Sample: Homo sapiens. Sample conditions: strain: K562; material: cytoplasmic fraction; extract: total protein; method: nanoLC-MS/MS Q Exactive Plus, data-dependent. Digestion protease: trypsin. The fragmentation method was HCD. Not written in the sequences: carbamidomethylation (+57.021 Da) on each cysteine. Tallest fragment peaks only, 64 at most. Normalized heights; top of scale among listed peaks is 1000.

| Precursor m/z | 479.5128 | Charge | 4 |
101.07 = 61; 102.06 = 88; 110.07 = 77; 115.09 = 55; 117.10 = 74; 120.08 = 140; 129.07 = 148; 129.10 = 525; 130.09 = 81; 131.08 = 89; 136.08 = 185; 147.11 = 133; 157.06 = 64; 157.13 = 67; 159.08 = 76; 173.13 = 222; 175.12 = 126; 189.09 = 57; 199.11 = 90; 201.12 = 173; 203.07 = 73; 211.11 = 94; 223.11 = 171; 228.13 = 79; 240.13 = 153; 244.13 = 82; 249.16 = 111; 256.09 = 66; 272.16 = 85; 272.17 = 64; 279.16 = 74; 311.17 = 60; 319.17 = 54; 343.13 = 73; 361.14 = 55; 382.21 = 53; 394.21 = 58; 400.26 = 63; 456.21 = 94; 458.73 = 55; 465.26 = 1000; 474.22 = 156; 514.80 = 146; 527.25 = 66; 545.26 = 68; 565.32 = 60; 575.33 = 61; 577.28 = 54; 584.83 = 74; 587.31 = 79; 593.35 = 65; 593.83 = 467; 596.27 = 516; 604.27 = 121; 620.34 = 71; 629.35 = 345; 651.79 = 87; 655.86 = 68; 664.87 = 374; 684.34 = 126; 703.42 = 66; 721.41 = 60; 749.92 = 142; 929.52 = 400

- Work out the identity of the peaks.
  175.12,y1 +R
319.17,y3 +GS
575.33,y5 +QK
703.42,y6 +K
929.52,y8 +PE
465.26,y8 2+
514.80,y9 2+ +V
565.32,y10 2+ +T
593.83,y11 2+ +G
629.35,y12 2+ +A
664.87,y13 2+ +A
721.41,y14 2+ +L
749.92,y15 2+ +G
201.12,b2 +IS
474.22,b5 +DTG
587.31,b6 +L
279.16,y5-H2O 2+
584.83,y11-H2O 2+
620.34,y12-H2O 2+
655.86,y13-H2O 2+
456.21,b5-H2O
173.13,a2
129.07,internal AG
131.08,internal TG-CO
159.08,internal TG
203.07,internal SD
272.16,internal TGL
361.14,internal SDTG
101.07,Q immonium
102.06,E immonium

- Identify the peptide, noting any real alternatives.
    ISDTGLAAGTVPEKQKGSR (prob. 99%)